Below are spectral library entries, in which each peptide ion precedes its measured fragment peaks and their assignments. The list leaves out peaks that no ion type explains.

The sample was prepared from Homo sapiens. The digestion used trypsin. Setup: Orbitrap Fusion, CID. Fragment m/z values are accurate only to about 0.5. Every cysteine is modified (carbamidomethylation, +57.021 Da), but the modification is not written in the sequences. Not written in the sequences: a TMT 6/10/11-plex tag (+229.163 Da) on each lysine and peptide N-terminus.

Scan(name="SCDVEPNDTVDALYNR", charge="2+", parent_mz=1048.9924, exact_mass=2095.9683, masses=np.array([636.3,820.2,592.3,1277.3,1146.2,951.2,637.3,1147.2,1461.6,593.2,691.2,1505.7,1031.1,1389.6,692.3,1406.6,751.2,1444.6]), heights=np.array([100,91,86,63,61,56,52,50,49,32,29,28,15,10,10,8,8,7]), ann=["y5","b5","b3","y11","b8","y8","y5 isotope","b8 isotope","b11","b3 isotope","b4","y13","b7","y12-NH3","b4 isotope","y12","y6","b11-NH3"])
Conf.: 0.99

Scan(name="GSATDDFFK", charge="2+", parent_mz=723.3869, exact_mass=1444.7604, masses=np.array([670.2,776.6,785.4,714.4,661.4,376.3,523.6,1001.5,374.3,445.3]), heights=np.array([100,86,50,43,38,20,13,11,6,5]), ann=["y3","b6","y4","precursor-H2O++","b5","y1","y2","y6","b2","b3"])
Conf.: 0.90
Other contenders: TNTDDFFK, probability 0.10